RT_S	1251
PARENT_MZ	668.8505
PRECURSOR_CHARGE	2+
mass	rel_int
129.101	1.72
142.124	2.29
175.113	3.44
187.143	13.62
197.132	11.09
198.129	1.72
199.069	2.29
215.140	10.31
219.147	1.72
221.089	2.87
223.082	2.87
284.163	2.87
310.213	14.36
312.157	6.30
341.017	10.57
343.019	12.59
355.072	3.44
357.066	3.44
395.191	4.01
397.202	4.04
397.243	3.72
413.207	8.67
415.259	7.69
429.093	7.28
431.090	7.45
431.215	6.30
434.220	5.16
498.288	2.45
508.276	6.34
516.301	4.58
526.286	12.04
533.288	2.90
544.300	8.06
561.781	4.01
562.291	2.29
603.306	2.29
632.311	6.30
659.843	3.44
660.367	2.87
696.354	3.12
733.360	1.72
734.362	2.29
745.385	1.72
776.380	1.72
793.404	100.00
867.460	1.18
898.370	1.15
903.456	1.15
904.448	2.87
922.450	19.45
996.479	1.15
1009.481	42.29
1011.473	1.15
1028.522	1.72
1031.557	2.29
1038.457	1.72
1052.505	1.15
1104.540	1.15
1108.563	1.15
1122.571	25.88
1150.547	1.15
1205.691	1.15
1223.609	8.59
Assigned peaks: 793.404 is y6, 1009.481 is y8, 1122.571 is y9, 922.450 is y7, 310.213 is b3-H2O, 187.143 is a2, 526.286 is b5-H2O, 197.132 is b2-H2O, 215.140 is b2, 1223.609 is y10, 544.300 is b5, 415.259 is b4, 431.215 is int. TLSE, 434.220 is y3, 516.301 is a5, 397.202 is y6 2+, 561.781 is y9 2+, 397.243 is b4-H2O, 659.843 is precursor-H2O 2+, 696.354 is y5, 533.288 is y4, 603.306 is y10-H2O 2+, 776.380 is y6-NH3
Best candidate: ITLSEPYVVC(+57.02)R
Confidence: 99%
Lower-ranked matches: n/a
Modified residues: carbamidomethylation on C10
Molecular formula: C59H97N15O18S
Theoretical neutral mass: 1335.6857 Da
Error: +0.6 ppm
Share of listed intensity explained: 71%
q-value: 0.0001
Observed mass: 1335.686 Da
Residues whose order the peaks leave open: V9-R11

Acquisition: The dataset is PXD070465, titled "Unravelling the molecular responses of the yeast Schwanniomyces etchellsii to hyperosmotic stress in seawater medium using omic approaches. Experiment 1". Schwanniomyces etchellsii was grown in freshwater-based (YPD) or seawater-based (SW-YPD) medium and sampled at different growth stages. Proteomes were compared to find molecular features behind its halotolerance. The sample: organism: Schwanniomyces etchellsii; strain: CECT 11406; material: yeast cells. Digested with trypsin. Data were collected on TripleTOF 6600+.